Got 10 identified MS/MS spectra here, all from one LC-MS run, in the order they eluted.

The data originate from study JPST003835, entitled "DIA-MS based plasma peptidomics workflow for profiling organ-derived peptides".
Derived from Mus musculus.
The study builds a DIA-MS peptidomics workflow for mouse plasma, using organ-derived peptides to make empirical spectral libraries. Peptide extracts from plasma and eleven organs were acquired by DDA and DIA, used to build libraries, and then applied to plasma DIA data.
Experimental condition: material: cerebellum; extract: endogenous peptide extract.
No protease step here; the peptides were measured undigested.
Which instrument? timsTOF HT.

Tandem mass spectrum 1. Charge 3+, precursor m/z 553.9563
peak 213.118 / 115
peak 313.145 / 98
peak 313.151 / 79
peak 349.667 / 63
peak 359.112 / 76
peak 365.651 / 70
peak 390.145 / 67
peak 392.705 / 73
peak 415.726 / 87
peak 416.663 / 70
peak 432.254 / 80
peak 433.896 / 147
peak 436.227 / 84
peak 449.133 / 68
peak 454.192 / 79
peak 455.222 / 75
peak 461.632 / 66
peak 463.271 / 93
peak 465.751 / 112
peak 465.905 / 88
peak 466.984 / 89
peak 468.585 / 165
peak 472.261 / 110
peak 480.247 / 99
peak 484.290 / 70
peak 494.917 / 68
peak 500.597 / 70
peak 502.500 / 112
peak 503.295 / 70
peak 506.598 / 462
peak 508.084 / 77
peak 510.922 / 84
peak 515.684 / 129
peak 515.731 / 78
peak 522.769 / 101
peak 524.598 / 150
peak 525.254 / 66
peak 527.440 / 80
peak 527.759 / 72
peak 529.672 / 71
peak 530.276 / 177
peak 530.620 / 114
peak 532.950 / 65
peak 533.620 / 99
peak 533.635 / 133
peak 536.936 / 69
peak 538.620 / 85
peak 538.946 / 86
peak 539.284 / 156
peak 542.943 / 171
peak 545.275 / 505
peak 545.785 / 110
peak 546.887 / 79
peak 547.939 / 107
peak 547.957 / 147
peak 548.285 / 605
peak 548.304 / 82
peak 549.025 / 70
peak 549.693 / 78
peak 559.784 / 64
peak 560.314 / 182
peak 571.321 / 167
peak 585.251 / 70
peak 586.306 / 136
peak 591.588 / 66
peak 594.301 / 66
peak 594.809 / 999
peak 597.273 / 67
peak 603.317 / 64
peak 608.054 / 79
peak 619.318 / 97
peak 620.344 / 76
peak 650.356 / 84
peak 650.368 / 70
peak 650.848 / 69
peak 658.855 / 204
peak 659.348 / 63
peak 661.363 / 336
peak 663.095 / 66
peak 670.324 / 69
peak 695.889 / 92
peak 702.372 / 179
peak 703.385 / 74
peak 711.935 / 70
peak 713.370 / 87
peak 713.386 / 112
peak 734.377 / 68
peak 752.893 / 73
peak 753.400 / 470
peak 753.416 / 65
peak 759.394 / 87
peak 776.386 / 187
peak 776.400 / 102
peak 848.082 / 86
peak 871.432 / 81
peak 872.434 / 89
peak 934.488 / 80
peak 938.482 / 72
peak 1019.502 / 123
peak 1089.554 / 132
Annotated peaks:
mz,ion
713.370,y6+
392.705,y7++
871.432,y8+
436.227,y8++
1089.554,y10+
545.275,y10++
594.809,y11++
658.855,y12++
702.372,y13++
468.585,y13+++
759.394,y14++
506.598,y14+++
530.276,y15+++
472.261,b5+
571.321,b6+
695.889,b14++
752.893,b15++
597.273,y5-NH3+
586.306,y11-NH3++
650.356,y12-NH3++
455.222,b5-NH3+
547.957,prec-H2O+++
548.285,prec-NH3+++
872.434,y8+ M+1
ID: AANSKVAFSAVRSTNH
Assignment confidence: firm, 99%
Matched intensity: 40%
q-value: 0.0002
Precursor neutral mass: 1658.847 Da

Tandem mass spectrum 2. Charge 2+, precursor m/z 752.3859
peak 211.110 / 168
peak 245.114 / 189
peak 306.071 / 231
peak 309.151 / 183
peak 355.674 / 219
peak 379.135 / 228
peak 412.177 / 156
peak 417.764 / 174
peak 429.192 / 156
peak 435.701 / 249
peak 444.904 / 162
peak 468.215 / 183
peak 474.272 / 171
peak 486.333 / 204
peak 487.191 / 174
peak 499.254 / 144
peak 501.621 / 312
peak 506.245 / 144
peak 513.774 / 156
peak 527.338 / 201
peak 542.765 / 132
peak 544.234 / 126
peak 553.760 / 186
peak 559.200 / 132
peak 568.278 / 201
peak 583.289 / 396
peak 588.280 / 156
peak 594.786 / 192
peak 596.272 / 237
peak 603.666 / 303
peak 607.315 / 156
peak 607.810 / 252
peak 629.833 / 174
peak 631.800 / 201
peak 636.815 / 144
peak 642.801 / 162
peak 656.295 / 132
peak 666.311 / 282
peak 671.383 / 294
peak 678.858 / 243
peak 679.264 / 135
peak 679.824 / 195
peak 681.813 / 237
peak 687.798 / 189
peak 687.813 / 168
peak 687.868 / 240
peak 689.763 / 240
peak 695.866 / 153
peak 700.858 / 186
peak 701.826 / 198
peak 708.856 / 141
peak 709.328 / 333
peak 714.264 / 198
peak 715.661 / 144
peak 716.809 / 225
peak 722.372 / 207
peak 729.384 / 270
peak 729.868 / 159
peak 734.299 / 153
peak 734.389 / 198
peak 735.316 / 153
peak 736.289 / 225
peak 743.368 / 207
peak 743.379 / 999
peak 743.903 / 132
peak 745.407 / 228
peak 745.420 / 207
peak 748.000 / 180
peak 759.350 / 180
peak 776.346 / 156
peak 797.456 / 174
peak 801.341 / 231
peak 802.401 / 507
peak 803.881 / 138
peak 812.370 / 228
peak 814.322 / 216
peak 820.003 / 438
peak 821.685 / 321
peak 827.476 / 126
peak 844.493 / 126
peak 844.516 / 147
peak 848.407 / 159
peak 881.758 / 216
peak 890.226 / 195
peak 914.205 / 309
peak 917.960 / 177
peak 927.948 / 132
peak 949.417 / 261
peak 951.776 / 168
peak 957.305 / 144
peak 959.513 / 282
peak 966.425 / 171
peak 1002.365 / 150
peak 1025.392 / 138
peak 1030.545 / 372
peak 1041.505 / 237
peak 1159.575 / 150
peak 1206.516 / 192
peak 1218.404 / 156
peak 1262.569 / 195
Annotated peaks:
mz,ion
474.272,y4+
745.420,y7+
844.493,y8+
959.513,y9+
1030.545,y10+
1159.575,y11+
687.868,y13++
759.350,b7+
678.858,b13++
827.476,y8-NH3+
812.370,b8-H2O+
743.379,prec-H2O++
ID: ESKEADVATVRLGE
Assignment confidence: firm, 99%
Matched intensity: 16%
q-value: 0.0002
Precursor neutral mass: 1502.757 Da

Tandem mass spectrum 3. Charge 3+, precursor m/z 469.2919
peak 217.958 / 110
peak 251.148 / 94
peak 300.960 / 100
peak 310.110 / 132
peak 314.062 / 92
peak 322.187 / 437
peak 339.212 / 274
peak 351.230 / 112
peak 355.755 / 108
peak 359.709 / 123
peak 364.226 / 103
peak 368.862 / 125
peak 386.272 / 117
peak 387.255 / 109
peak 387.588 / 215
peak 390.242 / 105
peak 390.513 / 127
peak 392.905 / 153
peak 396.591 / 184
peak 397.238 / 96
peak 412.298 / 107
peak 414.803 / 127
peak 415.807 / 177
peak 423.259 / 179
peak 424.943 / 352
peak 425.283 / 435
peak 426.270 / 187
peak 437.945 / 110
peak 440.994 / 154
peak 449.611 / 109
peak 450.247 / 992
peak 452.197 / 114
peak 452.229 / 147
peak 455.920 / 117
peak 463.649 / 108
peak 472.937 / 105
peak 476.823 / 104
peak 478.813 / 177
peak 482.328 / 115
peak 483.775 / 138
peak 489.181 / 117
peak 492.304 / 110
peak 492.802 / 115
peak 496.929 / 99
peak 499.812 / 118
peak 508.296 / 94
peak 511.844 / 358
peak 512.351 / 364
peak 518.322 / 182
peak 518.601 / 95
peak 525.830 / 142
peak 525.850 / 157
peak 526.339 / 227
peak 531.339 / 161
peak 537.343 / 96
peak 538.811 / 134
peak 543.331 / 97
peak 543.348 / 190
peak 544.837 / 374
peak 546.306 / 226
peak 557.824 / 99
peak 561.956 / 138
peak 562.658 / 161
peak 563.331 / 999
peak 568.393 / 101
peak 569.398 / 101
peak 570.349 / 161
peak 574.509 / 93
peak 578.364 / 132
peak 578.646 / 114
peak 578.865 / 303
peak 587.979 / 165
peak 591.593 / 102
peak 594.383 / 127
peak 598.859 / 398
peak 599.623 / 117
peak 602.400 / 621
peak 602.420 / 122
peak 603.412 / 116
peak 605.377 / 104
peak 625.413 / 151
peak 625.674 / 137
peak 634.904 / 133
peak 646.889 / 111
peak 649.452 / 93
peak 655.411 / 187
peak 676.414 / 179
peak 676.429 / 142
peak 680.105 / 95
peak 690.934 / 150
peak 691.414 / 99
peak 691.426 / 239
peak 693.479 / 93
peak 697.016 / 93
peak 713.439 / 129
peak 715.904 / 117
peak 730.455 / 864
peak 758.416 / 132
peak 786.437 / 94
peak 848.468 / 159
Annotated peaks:
mz,ion
602.400,y5+
730.455,y6+
478.813,y8++
578.364,y10++
634.904,y11++
251.148,b2+
322.187,b3+
450.247,b4+
563.331,b5+
676.414,b6+
544.837,b9++
713.439,y6-NH3+
546.306,b5-NH3+
426.270,internal LAQL
ID: HLAQLLQKRVIS
Assignment confidence: firm, 99%
Matched intensity: 31%
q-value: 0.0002
Precursor neutral mass: 1404.854 Da

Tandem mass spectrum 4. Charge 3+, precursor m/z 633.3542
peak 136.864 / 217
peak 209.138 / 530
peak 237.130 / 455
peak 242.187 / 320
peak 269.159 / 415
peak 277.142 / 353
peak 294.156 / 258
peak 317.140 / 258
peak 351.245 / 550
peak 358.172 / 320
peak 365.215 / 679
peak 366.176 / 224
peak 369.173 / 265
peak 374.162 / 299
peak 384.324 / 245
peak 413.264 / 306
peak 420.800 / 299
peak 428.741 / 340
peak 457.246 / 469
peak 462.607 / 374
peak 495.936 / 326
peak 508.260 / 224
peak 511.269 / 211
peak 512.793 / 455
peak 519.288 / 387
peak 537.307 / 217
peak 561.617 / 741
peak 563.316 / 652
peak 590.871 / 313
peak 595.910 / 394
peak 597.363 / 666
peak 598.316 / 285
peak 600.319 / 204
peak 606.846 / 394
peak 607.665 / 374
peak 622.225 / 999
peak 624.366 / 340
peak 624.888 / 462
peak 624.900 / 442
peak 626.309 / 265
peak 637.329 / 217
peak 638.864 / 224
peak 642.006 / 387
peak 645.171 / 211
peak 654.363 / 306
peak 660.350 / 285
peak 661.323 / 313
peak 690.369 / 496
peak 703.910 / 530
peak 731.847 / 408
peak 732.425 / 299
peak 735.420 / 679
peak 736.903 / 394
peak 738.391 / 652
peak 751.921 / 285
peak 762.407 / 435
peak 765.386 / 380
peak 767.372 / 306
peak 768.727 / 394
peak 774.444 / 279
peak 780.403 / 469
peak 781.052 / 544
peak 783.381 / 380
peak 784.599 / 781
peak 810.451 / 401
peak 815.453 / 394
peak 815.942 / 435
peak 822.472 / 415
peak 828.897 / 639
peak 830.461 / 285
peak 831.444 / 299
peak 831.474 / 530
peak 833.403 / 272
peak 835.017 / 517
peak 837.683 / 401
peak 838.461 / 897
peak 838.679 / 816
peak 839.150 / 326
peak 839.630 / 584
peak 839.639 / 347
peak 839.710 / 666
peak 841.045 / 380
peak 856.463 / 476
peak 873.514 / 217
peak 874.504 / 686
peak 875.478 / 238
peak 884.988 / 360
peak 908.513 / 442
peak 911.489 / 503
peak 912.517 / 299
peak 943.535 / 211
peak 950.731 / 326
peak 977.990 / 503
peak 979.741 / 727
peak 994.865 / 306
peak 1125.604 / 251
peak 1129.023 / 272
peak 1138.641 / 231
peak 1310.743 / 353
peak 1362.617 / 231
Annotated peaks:
mz,ion
269.159,y2+
654.363,y6+
911.489,y8+
512.793,y9++
1125.604,y10+
563.316,y10++
703.910,y13++
831.474,y16++
237.130,b2+
294.156,b3+
660.350,b7+
815.453,b16++
366.176,y3-NH3+
637.329,y6-NH3+
765.386,y7-H2O+
822.472,y16-H2O++
856.463,b9-H2O+
428.741,b9-H2O++
875.478,b17-NH3++
209.138,a2+
ID: HVGPTPAITIKETVANHL
Assignment confidence: firm, 99%
Matched intensity: 19%
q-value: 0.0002
Precursor neutral mass: 1897.041 Da

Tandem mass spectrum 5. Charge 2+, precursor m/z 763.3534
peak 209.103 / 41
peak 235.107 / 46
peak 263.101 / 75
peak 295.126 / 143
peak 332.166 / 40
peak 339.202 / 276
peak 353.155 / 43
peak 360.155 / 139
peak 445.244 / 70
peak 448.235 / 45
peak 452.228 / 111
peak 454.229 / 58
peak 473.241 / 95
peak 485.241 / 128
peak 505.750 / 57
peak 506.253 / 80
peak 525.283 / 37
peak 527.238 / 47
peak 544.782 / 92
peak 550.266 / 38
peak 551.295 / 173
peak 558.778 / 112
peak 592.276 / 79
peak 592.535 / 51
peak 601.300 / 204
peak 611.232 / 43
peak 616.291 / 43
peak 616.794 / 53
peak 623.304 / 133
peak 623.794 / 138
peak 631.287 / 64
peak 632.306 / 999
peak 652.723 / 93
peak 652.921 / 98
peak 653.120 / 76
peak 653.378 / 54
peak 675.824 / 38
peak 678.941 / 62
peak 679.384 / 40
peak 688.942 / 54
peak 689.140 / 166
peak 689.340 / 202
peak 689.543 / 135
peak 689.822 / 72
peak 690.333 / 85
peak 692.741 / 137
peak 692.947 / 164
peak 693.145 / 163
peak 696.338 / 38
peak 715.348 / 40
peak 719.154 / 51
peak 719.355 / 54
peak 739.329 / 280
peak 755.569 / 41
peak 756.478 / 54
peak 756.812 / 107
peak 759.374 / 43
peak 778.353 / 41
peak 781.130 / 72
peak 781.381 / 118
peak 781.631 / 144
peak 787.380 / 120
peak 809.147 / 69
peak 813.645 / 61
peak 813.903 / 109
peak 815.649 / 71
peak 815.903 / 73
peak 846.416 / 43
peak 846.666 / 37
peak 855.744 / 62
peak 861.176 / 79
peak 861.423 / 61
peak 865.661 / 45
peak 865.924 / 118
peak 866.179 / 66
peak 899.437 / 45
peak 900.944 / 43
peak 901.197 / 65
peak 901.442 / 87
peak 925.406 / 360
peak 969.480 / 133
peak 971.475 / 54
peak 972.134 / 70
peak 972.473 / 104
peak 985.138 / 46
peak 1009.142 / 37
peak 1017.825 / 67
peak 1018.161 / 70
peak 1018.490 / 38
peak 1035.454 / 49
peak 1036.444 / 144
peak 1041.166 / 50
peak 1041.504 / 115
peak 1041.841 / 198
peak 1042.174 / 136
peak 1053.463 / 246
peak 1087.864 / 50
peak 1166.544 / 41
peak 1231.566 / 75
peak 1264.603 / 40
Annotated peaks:
mz,ion
295.126,y2+
611.232,y5+
739.329,y6+
925.406,y7+
1053.463,y8+
527.238,y8++
1166.544,y9+
632.306,y10++
263.101,b2+
360.155,b3+
473.241,b4+
601.300,b5+
787.380,b6+
558.778,b9++
1231.566,b10+
616.291,b10++
689.822,b11++
1035.454,y8-H2O+
1036.444,y8-NH3+
623.304,y10-H2O++
623.794,y10-NH3++
506.253,b8-H2O++
550.266,b9-NH3++
235.107,a2+
332.166,a3+
445.244,a4+
339.202,internal PLQ
454.229,internal DPLQ
525.283,internal PLQW
653.378,internal PLQWK
616.794,b10++ M+1
ID: FDPLQWKNSDFE
Assignment confidence: firm, 99%
Matched intensity: 44%
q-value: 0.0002
Precursor neutral mass: 1524.692 Da

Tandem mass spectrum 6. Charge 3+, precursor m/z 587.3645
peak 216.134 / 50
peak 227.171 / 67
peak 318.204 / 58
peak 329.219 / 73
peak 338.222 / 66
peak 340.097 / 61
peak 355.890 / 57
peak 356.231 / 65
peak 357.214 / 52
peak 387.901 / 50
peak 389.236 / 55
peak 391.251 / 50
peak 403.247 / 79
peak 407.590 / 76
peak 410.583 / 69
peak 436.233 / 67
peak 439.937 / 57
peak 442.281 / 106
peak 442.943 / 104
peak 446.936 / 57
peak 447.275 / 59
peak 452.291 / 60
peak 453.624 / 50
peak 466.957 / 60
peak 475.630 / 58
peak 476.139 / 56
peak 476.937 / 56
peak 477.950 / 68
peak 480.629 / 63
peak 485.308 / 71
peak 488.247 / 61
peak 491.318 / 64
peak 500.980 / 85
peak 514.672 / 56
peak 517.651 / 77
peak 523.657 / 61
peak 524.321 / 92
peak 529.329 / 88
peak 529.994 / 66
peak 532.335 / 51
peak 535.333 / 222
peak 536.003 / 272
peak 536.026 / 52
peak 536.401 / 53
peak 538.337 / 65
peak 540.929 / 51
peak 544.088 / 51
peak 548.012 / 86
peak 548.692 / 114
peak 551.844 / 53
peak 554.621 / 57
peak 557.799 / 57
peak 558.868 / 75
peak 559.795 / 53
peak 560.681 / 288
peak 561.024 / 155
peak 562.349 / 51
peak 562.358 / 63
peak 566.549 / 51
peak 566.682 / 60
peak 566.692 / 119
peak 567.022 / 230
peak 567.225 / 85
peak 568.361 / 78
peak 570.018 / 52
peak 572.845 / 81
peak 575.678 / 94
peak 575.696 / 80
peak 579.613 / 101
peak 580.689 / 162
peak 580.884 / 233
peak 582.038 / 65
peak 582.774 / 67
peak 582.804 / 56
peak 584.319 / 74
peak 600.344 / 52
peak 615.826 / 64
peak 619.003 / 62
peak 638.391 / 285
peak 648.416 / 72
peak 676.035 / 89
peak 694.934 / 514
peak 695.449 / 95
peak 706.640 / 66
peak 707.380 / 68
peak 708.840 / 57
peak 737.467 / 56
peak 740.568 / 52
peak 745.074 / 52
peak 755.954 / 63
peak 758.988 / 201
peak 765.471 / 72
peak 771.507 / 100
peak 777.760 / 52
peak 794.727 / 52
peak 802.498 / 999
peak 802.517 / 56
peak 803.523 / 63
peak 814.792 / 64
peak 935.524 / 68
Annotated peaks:
mz,ion
771.507,y6+
580.884,y9++
638.391,y10++
694.934,y11++
758.988,y12++
802.498,y13++
535.333,y13+++
568.361,y14+++
485.308,b5+
600.344,b6+
357.214,b7++
755.954,b13-NH3++
216.134,a3+
329.219,internal SKL
ID: GVSKLDILYRRLLLT
Assignment confidence: firm, 99%
Matched intensity: 31%
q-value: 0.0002
Precursor neutral mass: 1759.072 Da

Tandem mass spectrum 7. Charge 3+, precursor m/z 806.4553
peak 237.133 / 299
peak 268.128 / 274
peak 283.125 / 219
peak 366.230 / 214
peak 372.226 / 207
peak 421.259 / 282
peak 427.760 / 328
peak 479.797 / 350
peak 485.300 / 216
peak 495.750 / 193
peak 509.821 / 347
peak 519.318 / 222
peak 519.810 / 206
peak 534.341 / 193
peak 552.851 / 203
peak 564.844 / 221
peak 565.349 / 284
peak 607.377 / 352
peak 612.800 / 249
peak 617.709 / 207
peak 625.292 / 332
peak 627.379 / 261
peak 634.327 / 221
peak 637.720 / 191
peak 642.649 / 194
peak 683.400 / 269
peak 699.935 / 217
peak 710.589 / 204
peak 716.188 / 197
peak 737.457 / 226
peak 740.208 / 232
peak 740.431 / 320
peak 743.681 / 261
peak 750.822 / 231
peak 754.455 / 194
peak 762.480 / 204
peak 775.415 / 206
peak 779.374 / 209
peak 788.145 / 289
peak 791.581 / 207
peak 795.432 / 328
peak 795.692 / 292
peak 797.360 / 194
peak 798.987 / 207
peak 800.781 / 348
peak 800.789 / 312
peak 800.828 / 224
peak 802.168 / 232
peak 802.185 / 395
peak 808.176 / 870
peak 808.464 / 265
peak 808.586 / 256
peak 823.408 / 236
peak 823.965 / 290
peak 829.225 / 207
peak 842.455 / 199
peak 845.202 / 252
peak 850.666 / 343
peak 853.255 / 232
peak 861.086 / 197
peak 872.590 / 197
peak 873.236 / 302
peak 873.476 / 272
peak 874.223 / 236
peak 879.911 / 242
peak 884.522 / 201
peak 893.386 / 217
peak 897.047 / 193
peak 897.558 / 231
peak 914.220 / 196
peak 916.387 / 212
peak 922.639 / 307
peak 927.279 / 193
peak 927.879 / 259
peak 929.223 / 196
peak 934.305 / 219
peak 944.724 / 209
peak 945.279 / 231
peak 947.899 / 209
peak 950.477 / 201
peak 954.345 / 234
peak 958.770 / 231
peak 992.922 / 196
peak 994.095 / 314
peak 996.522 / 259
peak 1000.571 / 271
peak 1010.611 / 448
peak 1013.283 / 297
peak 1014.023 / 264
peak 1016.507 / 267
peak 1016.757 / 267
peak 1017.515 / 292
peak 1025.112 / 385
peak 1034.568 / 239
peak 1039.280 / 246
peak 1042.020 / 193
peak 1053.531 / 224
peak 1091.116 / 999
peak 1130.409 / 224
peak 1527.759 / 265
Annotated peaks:
mz,ion
283.125,y2+
625.292,y6+
634.327,y12++
1034.568,y20++
1091.116,y21++
237.133,b2+
421.259,b4+
534.341,b5+
519.318,b10++
897.047,b17++
372.226,b8-H2O++
737.457,b14-H2O++
800.781,prec-NH3+++
ID: HVLALGLGIYIGKRLSTPSASTY
Assignment confidence: good, 90%
Matched intensity: 15%
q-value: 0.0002
Precursor neutral mass: 2416.344 Da

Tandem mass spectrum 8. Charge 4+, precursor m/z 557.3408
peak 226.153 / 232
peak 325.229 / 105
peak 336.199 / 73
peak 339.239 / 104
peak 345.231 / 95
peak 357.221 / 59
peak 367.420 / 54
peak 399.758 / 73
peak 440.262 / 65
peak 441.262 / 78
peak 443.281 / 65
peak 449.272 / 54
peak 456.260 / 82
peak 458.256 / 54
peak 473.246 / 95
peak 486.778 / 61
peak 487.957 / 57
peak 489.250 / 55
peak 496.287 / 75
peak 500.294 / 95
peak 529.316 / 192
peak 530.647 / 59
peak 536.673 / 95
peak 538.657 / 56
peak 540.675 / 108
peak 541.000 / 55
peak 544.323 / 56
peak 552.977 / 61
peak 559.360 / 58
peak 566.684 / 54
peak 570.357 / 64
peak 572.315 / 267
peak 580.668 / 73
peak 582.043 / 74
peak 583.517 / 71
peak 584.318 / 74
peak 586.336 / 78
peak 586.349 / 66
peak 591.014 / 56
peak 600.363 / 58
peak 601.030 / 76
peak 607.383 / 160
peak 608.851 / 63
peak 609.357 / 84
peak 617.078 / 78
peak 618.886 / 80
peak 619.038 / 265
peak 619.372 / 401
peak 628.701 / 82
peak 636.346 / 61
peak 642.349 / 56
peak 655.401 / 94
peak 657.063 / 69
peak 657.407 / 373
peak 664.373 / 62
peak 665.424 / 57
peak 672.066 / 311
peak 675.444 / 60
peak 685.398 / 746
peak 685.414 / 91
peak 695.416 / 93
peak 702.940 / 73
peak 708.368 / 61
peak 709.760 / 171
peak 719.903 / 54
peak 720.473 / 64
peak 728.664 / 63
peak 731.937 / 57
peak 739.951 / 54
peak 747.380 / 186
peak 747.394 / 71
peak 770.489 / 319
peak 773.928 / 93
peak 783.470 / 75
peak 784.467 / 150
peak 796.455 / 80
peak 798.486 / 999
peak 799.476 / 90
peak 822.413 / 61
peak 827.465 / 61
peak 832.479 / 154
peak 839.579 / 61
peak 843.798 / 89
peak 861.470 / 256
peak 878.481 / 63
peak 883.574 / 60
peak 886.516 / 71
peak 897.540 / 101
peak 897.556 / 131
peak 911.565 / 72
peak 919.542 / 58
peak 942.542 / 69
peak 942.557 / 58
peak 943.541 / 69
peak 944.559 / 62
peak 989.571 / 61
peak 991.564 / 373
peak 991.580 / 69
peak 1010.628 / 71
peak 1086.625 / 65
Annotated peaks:
mz,ion
449.272,y4+
991.564,y9+
496.287,y9++
608.851,y11++
672.066,y19+++
709.760,y20+++
357.221,b7++
784.467,b8+
897.556,b9+
1010.628,b10+
991.580,b19++
695.416,b7-H2O+
609.357,y11++ M+1
ID: VIVTRSGAILPKPVKMSFGLL
Assignment confidence: good, 90%
Matched intensity: 15%
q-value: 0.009
Precursor neutral mass: 2225.334 Da

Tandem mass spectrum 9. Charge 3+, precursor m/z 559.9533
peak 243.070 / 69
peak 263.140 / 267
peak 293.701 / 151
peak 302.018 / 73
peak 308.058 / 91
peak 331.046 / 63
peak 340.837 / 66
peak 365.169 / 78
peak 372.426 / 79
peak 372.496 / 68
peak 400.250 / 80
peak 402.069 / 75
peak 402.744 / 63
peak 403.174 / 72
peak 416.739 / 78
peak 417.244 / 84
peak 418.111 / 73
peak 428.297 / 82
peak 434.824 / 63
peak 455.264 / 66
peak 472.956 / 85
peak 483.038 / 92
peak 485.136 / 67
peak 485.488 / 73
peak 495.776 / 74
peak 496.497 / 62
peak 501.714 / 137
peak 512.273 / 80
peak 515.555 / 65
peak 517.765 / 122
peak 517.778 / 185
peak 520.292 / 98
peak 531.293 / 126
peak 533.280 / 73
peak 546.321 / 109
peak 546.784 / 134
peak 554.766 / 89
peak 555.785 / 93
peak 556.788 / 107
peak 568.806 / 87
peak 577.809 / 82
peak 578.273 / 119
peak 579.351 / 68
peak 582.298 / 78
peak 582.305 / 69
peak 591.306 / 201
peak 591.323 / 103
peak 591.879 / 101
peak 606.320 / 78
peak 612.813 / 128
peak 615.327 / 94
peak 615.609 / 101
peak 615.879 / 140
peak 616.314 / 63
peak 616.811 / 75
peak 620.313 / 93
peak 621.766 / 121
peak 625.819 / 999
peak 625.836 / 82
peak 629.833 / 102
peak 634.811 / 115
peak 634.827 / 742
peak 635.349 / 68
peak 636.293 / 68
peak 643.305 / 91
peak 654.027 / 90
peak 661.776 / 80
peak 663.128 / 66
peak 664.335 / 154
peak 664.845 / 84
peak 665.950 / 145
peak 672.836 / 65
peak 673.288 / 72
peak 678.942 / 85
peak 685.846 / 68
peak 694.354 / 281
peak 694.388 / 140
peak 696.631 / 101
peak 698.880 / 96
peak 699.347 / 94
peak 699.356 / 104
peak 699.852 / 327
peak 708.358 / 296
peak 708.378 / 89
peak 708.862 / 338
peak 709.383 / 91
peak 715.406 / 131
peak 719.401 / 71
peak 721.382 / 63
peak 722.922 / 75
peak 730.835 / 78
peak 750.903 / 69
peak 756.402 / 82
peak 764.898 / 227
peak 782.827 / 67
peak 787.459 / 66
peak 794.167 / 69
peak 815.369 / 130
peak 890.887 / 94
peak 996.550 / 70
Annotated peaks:
mz,ion
263.140,y2+
719.401,b7+
416.739,b8++
517.778,b10++
591.306,b11++
634.827,b12++
708.358,b13++
764.898,b14++
582.298,b11-H2O++
625.819,b12-H2O++
699.356,b13-H2O++
699.852,b13-NH3++
708.862,b13++ M+1
ID: ASPGRLHISDFSFLM
Assignment confidence: firm, 99%
Matched intensity: 33%
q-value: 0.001
Precursor neutral mass: 1676.838 Da

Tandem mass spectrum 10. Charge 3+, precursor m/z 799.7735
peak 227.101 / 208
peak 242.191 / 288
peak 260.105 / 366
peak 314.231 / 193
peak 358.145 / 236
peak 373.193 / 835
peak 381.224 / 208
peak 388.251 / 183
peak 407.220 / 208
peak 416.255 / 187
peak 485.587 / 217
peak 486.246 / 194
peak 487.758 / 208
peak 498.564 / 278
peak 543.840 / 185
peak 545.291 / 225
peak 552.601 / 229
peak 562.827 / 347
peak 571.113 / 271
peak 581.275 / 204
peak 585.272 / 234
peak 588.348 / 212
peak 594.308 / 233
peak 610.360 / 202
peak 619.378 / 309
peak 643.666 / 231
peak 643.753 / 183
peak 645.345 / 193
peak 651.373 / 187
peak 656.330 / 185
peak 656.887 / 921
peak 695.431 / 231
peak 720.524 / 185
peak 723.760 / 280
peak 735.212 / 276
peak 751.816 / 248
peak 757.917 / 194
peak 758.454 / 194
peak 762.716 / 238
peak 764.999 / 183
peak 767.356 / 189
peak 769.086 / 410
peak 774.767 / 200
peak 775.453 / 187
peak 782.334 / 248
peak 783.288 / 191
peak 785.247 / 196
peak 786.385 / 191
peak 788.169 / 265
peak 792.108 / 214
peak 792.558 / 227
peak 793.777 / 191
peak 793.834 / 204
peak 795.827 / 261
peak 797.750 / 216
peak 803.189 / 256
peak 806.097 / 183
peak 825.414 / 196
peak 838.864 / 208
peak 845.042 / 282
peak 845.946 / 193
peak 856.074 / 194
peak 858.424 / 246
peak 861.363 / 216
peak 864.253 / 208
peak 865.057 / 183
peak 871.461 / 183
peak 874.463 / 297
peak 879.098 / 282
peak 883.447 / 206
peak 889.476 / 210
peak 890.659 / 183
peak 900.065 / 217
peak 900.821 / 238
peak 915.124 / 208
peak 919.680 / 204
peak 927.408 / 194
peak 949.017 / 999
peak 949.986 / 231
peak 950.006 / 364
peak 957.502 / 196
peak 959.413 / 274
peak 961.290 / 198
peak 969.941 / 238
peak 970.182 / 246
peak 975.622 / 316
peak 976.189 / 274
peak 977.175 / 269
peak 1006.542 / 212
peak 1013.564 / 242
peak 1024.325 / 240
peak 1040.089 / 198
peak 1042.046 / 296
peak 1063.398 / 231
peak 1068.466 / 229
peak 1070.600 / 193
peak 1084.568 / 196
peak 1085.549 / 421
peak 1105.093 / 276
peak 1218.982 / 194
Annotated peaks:
mz,ion
388.251,y4+
543.840,y10++
656.887,y12++
949.017,y17++
260.105,b2+
373.193,b3+
858.424,b7+
1085.549,b9+
656.330,b11++
1105.093,b19++
793.777,prec-H2O+++
ID: MQLKPMEINPEMLNKVLAKLG
Assignment confidence: good, 90%
Matched intensity: 19%
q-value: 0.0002
Precursor neutral mass: 2396.299 Da